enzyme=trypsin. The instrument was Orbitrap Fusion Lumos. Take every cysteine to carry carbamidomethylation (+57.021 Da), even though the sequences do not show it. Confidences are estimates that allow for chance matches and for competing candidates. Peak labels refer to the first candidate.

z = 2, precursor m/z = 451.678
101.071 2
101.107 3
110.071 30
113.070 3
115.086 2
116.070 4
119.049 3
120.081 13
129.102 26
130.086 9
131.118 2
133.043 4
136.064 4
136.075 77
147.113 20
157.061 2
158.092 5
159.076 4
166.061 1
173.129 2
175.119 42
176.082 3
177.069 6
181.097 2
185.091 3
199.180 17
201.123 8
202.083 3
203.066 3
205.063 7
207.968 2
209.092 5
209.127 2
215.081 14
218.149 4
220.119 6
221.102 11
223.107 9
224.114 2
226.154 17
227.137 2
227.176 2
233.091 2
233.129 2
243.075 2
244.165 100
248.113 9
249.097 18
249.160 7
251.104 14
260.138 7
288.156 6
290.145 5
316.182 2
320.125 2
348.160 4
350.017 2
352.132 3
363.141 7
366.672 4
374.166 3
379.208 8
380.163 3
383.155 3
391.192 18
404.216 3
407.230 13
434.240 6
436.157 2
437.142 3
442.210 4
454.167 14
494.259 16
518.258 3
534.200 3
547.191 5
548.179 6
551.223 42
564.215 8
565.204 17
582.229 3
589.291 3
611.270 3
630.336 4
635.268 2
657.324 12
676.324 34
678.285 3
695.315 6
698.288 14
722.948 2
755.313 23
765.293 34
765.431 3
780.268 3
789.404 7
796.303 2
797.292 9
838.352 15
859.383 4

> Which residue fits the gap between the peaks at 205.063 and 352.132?
Taking the difference yields 147.069, in agreement with phenylalanine (F), residue mass 147.068.

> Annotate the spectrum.
  175.119 y1
  290.145 y2
  391.192 y3
  551.223 y4
  698.288 y5
  755.313 y6
  205.063 b2
  352.132 b3
  158.092 y1-NH3
  374.166 y3-NH3
  534.200 y4-NH3
  177.069 a2
  120.081 Imm-F
  133.043 Imm-C(cam)

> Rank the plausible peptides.
M(+15.99)GFCTDR (confidence 0.99)

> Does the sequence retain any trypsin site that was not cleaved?
No missed sites.

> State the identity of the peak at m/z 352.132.
The ion b3 accounts for m/z 352.132: the first 3 residues (MGF), charge 1+.

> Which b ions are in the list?
b2 and b3.

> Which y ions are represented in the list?
y1, y2, y3, y4, y5 and y6.